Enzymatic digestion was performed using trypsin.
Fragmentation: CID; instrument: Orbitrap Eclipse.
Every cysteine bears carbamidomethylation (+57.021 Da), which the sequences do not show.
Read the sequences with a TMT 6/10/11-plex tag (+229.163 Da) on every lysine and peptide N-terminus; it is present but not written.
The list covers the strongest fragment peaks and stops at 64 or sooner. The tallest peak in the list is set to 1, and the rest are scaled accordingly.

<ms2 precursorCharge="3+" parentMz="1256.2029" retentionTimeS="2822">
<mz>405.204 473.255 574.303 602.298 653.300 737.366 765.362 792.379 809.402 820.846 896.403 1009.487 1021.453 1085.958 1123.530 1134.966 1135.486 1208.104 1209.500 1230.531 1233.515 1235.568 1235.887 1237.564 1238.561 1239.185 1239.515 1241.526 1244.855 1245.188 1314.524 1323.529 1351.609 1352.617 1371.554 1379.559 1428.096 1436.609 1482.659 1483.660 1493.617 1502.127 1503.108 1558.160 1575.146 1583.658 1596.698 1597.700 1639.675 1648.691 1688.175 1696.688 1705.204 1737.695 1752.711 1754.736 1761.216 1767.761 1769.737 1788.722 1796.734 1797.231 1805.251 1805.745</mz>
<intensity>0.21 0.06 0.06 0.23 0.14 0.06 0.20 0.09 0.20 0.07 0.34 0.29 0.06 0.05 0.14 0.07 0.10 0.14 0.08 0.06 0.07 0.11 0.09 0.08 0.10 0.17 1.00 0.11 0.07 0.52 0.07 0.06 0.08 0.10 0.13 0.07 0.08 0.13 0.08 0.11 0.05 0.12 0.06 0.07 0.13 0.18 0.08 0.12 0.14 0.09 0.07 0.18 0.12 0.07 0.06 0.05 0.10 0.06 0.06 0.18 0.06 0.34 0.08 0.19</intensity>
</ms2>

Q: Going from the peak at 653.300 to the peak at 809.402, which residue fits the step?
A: Subtraction gives 156.102, which matches the residue mass of arginine (R) (156.101).

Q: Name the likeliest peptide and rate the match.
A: {"ENEYMINNNMNGNNNNNNNYNNDRYNNSR": "confident, 99%"}

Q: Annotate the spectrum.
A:
896.403	b5
1009.487	b6
602.298	b3
405.204	y6++
765.362	b4
809.402	y6
1123.530	b7
653.300	y5
1597.700	b11 M+1
1483.660	b10 M+1
1135.486	y9-NH3
1238.561	b8 M+1
1352.617	b9 M+1
792.379	y6-NH3
1351.609	b9
1482.659	b10
1237.564	b8
1596.698	b11
820.846	y13-NH3++
1379.559	y23++
1767.761	b13
1796.734	b28++
473.255	b2
574.303	a3
1021.453	y8-NH3
737.366	a4
1754.736	y14-NH3
1085.958	y18++

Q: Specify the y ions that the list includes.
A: y5, y6, y18 and y23.